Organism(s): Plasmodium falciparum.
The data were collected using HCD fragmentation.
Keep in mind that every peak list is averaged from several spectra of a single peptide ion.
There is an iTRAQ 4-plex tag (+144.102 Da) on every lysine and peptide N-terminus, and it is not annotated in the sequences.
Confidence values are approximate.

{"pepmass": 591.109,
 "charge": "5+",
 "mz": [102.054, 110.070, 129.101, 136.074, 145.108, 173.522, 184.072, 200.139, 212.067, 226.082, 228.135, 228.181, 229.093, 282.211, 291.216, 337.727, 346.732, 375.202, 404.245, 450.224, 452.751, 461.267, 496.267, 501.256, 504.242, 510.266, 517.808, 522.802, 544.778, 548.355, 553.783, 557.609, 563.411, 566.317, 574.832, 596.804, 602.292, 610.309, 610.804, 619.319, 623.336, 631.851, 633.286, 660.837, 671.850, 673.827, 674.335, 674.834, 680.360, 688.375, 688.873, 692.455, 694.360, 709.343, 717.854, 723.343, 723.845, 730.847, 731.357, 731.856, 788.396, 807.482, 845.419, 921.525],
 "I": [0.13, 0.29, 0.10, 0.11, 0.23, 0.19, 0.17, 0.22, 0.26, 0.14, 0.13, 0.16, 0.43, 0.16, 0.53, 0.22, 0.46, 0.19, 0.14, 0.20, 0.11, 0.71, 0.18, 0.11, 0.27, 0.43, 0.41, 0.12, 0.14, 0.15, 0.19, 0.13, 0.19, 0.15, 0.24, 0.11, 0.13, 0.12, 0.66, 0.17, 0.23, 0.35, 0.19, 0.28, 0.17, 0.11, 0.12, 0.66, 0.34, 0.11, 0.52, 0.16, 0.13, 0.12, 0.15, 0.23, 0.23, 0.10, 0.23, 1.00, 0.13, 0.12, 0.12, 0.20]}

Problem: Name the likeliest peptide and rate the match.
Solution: TEEENKSNQNINNNINDEKK
ID confidence: high

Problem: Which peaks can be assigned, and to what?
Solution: 102.054 imm E; 145.108 tag ion; 200.139 internal-NI-CO; 228.135 internal-NI; 229.093 internal-NN; 282.211 y2++; 291.216 y1+; 337.727 y3-H2O++; 346.732 y3++; 375.202 b2+; 404.245 y4++; 452.751 y5-NH3++; 461.267 y5++; 501.256 b6-H2O++; 504.242 b3+; 510.266 b6++; 517.808 y6++; 544.778 b7-H2O++; 553.783 b7++; 563.411 y2+; 566.317 y7-NH3++; 574.832 y7++; 602.292 b8-NH3++; 610.804 b8++; 623.336 y8-NH3++; 631.851 y8++; 633.286 b4+; 674.834 b9++; 680.360 y9-NH3++; 688.873 y9++; 692.455 y3+; 723.343 b10-NH3++; 723.845 b10-NH3++ isotope; 731.856 b10++; 788.396 b11++; 807.482 y4+; 845.419 b12++; 921.525 y5+

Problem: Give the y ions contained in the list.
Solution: y1, y2, y3, y4, y5, y6, y7, y8 and y9.

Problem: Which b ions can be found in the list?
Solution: b2, b3, b4, b6, b7, b8, b9, b10, b11 and b12.

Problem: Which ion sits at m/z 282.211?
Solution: The m/z 282.211 peak is y2++, meaning the last 2 residues (KK), charge 2+.